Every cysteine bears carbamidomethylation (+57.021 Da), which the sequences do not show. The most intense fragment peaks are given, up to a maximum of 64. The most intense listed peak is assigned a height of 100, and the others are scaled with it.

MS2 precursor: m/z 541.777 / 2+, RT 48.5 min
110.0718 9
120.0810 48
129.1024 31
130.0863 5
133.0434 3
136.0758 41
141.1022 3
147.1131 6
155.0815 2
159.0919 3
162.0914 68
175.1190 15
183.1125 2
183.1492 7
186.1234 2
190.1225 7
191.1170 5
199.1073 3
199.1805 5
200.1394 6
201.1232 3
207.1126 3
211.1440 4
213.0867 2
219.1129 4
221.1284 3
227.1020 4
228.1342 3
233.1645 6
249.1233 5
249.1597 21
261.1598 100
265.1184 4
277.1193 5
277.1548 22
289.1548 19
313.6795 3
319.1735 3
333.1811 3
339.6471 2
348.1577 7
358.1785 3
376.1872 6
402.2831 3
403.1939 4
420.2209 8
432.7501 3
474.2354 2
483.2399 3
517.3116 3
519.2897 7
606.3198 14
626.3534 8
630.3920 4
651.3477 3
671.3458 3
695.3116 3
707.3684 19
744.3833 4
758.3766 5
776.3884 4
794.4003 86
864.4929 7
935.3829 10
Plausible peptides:
* [Delta:H(2)C(2)]-VYSTSVTGSR [likely]
Precursor neutral mass: 1081.539 Da
Fragment ions:
110.0718 9 unknown
120.0810 48 unknown
129.1024 31 unknown
130.0863 5 unknown
133.0434 3 unknown
136.0758 41 immonium Y
141.1022 3 unknown
147.1131 6 unknown
155.0815 2 unknown
159.0919 3 unknown
162.0914 68 unknown
175.1190 15 y1
183.1125 2 internal VT-H2O
183.1492 7 unknown
186.1234 2 unknown
190.1225 7 unknown
191.1170 5 unknown
199.1073 3 unknown
199.1805 5 unknown
200.1394 6 unknown
201.1232 3 internal VT
207.1126 3 unknown
211.1440 4 unknown
213.0867 2 unknown
219.1129 4 unknown
221.1284 3 unknown
227.1020 4 unknown
228.1342 3 unknown
233.1645 6 unknown
249.1233 5 unknown
249.1597 21 unknown
261.1598 100 a2
265.1184 4 unknown
277.1193 5 unknown
277.1548 22 unknown
289.1548 19 b2
313.6795 3 unknown
319.1735 3 y3
333.1811 3 unknown
339.6471 2 unknown
348.1577 7 unknown
358.1785 3 b3-H2O
376.1872 6 b3
402.2831 3 unknown
403.1939 4 y4-NH3
420.2209 8 y4
432.7501 3 unknown
474.2354 2 unknown
483.2399 3 unknown
517.3116 3 unknown
519.2897 7 y5
606.3198 14 y6
626.3534 8 unknown
630.3920 4 unknown
651.3477 3 unknown
671.3458 3 unknown
695.3116 3 unknown
707.3684 19 y7
744.3833 4 unknown
758.3766 5 unknown
776.3884 4 y8-H2O
794.4003 86 y8
864.4929 7 unknown
935.3829 10 unknown

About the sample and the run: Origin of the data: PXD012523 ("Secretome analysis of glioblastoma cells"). Sample species: Homo sapiens. Experimental condition: strain: LN308 glioblastoma cell line; material: conditioned medium (secretome); medium: serum-free DMEM; extract: ethanol-precipitated proteins, tryptic digest. The proteins underwent trypsin digestion. Which instrument and fragmentation? Q Exactive and HCD.